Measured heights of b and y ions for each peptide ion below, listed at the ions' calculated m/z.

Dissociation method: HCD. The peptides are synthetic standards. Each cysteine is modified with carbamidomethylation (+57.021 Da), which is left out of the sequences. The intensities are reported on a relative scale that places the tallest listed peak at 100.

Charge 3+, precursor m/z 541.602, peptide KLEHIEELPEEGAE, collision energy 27
(148.06 : 100) [y1]
(702.85 : 69) [b12(2+)]
(992.54 : 57) [b8]
(609.82 : 49) [b10(2+)]
(496.77 : 29) [b8(2+)]
(738.37 : 28) [b13(2+)]
(219.10 : 26) [y2]
(674.34 : 23) [b11(2+)]
(545.30 : 20) [b9(2+)]
(879.46 : 9) [b7]
(276.12 : 7) [y3]
(621.37 : 6) [b5]
(440.23 : 5) [b7(2+)]
(750.41 : 4) [b6]
(405.16 : 3) [y4]
(508.29 : 3) [b4]
(631.26 : 3) [y6]
(1218.64 : 2) [b10]
(371.23 : 1) [b3]
(375.71 : 1) [b6(2+)]

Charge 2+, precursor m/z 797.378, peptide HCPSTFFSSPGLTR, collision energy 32
(1296.66 : 100) [y12]
(298.10 : 60) [b2]
(864.46 : 10) [y8]
(1011.53 : 8) [y9]
(1456.69 : 8) [y13]
(717.39 : 7) [y7]
(543.32 : 6) [y5]
(1199.61 : 6) [y11]
(1112.57 : 5) [y10]
(728.85 : 4) [y13(2+)]
(175.12 : 3) [y1]
(630.36 : 3) [y6]
(648.83 : 1) [y12(2+)]

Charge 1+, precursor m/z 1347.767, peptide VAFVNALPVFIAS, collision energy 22
(633.36 : 100) [y6]
(715.41 : 64) [b7]
(602.33 : 25) [b6]
(1058.60 : 24) [b10]
(1171.69 : 23) [b11]
(746.44 : 15) [y7]
(1242.72 : 14) [b12]
(911.53 : 13) [b9]
(812.47 : 4) [b8]
(1030.59 : 4) [y10]
(531.29 : 3) [b5]
(817.48 : 3) [y8]
(931.52 : 3) [y9]
(318.18 : 2) [b3]
(417.25 : 2) [b4]
(437.24 : 2) [y4]
(1177.66 : 1) [y11]

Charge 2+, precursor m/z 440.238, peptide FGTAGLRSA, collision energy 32
(503.29 : 100) [y5]
(574.33 : 83) [y6]
(732.40 : 76) [y8]
(675.38 : 45) [y7]
(205.10 : 33) [b2]
(446.27 : 13) [y4]
(306.14 : 9) [b3]
(333.19 : 8) [y3]
(287.67 : 4) [y6(2+)]

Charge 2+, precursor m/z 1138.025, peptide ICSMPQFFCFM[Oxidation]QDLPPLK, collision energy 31
(454.30 : 100) [y4]
(361.15 : 47) [b3]
(892.43 : 28) [y14(2+)]
(274.12 : 19) [b2]
(567.39 : 18) [y5]
(357.25 : 15) [y3]
(1264.61 : 10) [y10]
(1411.67 : 9) [y11]
(492.19 : 5) [b4]
(957.51 : 5) [y8]
(1104.58 : 5) [y9]
(1558.74 : 5) [y12]
(1783.85 : 5) [y14]
(682.41 : 4) [y6]
(810.47 : 4) [y7]
(147.11 : 3) [y1]
(717.31 : 2) [b6]
(864.37 : 2) [b7]
(957.95 : 2) [y15(2+)]
(1011.44 : 2) [b8]
(260.20 : 1) [y2]
(1171.47 : 1) [b9]

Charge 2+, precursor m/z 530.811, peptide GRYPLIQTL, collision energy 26
(828.47 : 100) [b7]
(700.41 : 96) [b6]
(233.15 : 73) [y2]
(587.33 : 45) [b5]
(465.26 : 33) [b8(2+)]
(132.10 : 24) [y1]
(414.74 : 20) [b7(2+)]
(929.52 : 16) [b8]
(350.71 : 11) [b6(2+)]
(361.21 : 11) [y3]
(377.19 : 6) [b3]
(214.13 : 3) [b2]
(684.43 : 3) [y6]
(294.17 : 2) [b5(2+)]
(474.29 : 2) [y4]
(847.49 : 2) [y7]

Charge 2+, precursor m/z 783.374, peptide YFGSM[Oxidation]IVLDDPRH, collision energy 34
(409.23 : 100) [y3]
(851.44 : 9) [y7]
(752.37 : 8) [y6]
(311.14 : 6) [b2]
(524.26 : 4) [y4]
(964.52 : 4) [y8]
(156.08 : 3) [y1]
(368.16 : 3) [b3]
(639.28 : 3) [y5]
(602.23 : 2) [b5]
(1255.61 : 2) [y11]
(455.19 : 1) [b4]
(715.31 : 1) [b6]

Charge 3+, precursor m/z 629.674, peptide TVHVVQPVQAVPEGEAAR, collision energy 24
(729.35 : 100) [y7]
(530.30 : 53) [b10(2+)]
(365.18 : 24) [y7(2+)]
(494.78 : 23) [b9(2+)]
(664.38 : 15) [b6]
(1059.59 : 13) [b10]
(381.22 : 12) [b7(2+)]
(579.84 : 12) [b11(2+)]
(1027.52 : 10) [y10]
(430.75 : 8) [b8(2+)]
(860.50 : 7) [b8]
(899.46 : 7) [y9]
(1158.66 : 6) [b11]
(828.42 : 5) [y8]
(414.71 : 3) [y8(2+)]
(503.26 : 3) [y5]
(332.69 : 2) [b6(2+)]
(437.25 : 2) [b4]
(536.32 : 2) [b5]
(632.30 : 2) [y6]
(988.56 : 2) [b9]
(338.18 : 1) [b3]
(514.26 : 1) [y10(2+)]
(612.32 : 1) [y12(2+)]

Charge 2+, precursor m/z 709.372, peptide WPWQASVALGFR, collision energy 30
(948.53 : 100) [y9]
(820.47 : 94) [y8]
(1134.61 : 65) [y10]
(616.33 : 59) [y11(2+)]
(749.43 : 49) [y7]
(284.14 : 36) [b2]
(1231.66 : 32) [y11]
(563.33 : 24) [y5]
(470.22 : 17) [b3]
(662.40 : 16) [y6]
(379.21 : 14) [y3]
(567.81 : 10) [y10(2+)]
(175.12 : 9) [y1]
(492.29 : 8) [y4]
(598.28 : 6) [b4]
(322.19 : 2) [y2]
(669.31 : 2) [b5]